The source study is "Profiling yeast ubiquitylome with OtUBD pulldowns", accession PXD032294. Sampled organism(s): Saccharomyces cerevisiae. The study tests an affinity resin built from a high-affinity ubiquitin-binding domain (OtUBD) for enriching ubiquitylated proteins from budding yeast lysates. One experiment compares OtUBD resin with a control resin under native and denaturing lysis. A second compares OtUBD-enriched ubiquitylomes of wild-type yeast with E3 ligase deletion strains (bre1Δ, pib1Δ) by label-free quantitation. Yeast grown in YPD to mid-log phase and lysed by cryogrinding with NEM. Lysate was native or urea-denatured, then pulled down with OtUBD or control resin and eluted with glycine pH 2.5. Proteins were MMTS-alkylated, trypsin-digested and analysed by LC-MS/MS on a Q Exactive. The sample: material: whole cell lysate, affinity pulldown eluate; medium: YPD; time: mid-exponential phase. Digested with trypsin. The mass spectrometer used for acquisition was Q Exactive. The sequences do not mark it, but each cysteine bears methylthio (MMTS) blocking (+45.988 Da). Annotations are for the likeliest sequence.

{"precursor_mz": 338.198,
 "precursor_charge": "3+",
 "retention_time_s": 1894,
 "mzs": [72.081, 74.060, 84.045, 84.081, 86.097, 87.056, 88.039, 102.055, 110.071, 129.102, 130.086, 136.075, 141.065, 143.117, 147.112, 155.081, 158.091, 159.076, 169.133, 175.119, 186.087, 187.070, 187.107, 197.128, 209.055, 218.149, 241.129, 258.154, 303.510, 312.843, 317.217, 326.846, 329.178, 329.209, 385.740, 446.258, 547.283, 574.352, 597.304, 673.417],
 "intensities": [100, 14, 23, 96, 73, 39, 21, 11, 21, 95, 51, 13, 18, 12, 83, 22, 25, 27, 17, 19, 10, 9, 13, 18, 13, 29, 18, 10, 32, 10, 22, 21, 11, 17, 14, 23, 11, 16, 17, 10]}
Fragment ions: y1+ +K (147.112) | y1++ (74.060) | y2+ +A (218.149) | y4+ +VE (446.258) | y5+ +K (574.352) | y6+ +V (673.417) | y7++ +P (385.740) | b2+ +NA (186.087) | y1-H2O+ (129.102) | y1-NH3+ (130.086) | y3-H2O+ (329.178) | a1+ (87.056) | a2+ (158.091) | imm(V) (72.081) | imm(E-H2O) (84.045) | imm(K-NH3) (84.081) | imm(E) (102.055)
Likeliest peptide: NAGPVKVEAK
Est. probability: 0.99
Mods: none
Molecular formula: C44H77N13O14
Intensity explained: 59%
Bond coverage: 7 of 9
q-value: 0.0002
Protein match: Vacuolar transporter chaperone 3 complex subunit 3 (VTC3, Q02725)
Position in protein: 689-698
Protein's organism: Saccharomyces cerevisiae
Residues whose order the peaks leave open: N1-A2, V7-E8